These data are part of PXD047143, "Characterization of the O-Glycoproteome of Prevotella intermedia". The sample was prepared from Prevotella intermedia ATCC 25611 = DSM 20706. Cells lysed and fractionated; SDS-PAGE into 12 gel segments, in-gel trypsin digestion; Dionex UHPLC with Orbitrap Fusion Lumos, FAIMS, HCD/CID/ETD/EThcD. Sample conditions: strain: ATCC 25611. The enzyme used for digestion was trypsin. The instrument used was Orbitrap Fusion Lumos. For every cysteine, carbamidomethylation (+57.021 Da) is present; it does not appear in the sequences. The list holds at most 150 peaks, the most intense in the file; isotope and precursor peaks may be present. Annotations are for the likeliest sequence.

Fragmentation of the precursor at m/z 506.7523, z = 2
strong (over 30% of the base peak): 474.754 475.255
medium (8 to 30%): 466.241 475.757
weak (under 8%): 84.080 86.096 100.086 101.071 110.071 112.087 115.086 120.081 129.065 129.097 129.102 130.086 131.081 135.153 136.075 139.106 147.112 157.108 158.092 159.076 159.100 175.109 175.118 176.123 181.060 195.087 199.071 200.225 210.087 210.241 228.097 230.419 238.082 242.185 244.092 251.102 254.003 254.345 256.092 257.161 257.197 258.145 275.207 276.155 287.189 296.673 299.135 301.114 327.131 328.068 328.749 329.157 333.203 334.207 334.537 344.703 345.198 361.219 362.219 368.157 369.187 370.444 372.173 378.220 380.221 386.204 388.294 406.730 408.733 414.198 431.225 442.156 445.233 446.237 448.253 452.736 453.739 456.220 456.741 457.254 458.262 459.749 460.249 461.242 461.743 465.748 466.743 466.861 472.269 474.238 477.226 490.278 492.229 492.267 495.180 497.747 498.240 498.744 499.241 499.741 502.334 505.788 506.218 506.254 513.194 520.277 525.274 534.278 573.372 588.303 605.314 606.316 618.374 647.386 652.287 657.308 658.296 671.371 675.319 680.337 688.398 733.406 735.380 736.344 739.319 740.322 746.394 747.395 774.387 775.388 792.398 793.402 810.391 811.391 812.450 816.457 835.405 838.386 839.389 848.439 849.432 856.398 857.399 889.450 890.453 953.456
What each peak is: y1 +R at 175.118; y3 +SV at 361.219; y4 +S at 448.253; y8 at 856.398; b6 at 652.287; b7 +S at 739.319; b8 +V at 838.386; y1-H2O at 157.108; y1-NH3 at 158.092; y2-NH3 at 257.161; y4-NH3 at 431.225; y7-CH4SO at 735.380; y8-CH4SO at 792.398; b7-CH4SO at 675.319; b8-CH4SO at 774.387; a3 at 333.203; a8 at 810.391; p-CH4SO^2 at 474.754; p-H2O^2 at 497.747; p-NH3^2 at 498.240; Imm-R-NH3 at 112.087; Imm-F at 120.081; y1 M+1 at 176.123; a3 M+1 at 334.207; y3 M+1 at 362.219; p-CH4SO^2 M+1 at 475.255; p-CH4SO^2 M+2 at 475.757; p-NH3^2 M+1 at 498.744; b7 M+1 at 740.322; b8-CH4SO M+1 at 775.388; y8-CH4SO M+1 at 793.402; a8 M+1 at 811.391; b8 M+1 at 839.389; y8 M+1 at 857.399
Match: RGFGM(ox)SSVR
Estimated confidence: 0.90
Calculated mass: 1011.4920 Da | Precursor error: -1.9 ppm | Share of listed intensity explained: 66% | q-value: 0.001 | Source protein: 2-amino-3-ketobutyrate coenzyme A ligase (kbl, A0A2G9II59) | Protein positions: 71-79 | Taxon: Prevotella intermedia
Apparently also in the isolation window: YDKLTDEK/2 at m/z 506.25, with y1 at 147.112; y2 at 276.155; y4 at 492.229; b4 at 520.277; y5 at 605.314; y6 at 733.406; y7 at 848.439